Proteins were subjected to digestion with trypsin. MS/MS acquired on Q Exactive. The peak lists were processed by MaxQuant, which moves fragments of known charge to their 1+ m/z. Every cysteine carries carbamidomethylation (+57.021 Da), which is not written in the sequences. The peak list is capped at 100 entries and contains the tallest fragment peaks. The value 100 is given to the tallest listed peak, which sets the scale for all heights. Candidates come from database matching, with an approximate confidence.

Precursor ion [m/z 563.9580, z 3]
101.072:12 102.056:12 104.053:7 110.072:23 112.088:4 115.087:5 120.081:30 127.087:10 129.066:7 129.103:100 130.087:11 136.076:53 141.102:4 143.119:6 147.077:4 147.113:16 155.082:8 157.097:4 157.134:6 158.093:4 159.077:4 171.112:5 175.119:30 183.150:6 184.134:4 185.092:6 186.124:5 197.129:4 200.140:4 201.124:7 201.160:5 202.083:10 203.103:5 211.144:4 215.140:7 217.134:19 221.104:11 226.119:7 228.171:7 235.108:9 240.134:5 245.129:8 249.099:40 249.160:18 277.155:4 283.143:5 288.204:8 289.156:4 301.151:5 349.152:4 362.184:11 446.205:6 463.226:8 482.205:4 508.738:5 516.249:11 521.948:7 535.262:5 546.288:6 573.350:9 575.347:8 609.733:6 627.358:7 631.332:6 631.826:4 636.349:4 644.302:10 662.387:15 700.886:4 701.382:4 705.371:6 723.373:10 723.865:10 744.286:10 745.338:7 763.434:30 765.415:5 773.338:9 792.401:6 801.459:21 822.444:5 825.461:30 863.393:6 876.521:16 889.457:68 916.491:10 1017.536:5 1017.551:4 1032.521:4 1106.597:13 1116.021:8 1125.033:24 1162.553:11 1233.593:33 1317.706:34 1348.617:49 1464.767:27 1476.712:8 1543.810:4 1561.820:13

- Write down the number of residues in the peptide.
  A total of 16 residues.

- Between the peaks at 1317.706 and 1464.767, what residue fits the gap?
  The observed gap, 147.061, agrees with the residue mass of phenylalanine (F), 147.068.

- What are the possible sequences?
  - AGPFSNVKPSGLVM[+15.9949]NR	90%

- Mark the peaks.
  a2 at 101.072, immonium M at 104.053, immonium R-NH3 at 112.088, immonium F at 120.081, b2 at 129.066, y1-NH3 at 158.093, y1 at 175.119, b3 at 226.119, internal SNV-H2O at 283.143, internal SNV at 301.151, internal FSN at 349.152, internal PFSN at 446.205, y4 at 535.262, y6 at 705.371, y7 at 792.401, y8-CH4SO at 825.461, y8 at 889.457, y9 at 1017.551, y12 at 1317.706, y13 at 1464.767, y14-H2O at 1543.810, y14 at 1561.820

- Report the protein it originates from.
  Uncharacterized protein (Tb11.01.8770, Q380Y7), residues 9 to 24.

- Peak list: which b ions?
  b2 and b3.

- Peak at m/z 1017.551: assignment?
  At m/z 1017.551 the ion is y9, which denotes the last 9 residues (KPSGLVMNR), charge 1+.

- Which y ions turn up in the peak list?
  y1, y4, y6, y7, y8, y9, y12, y13 and y14.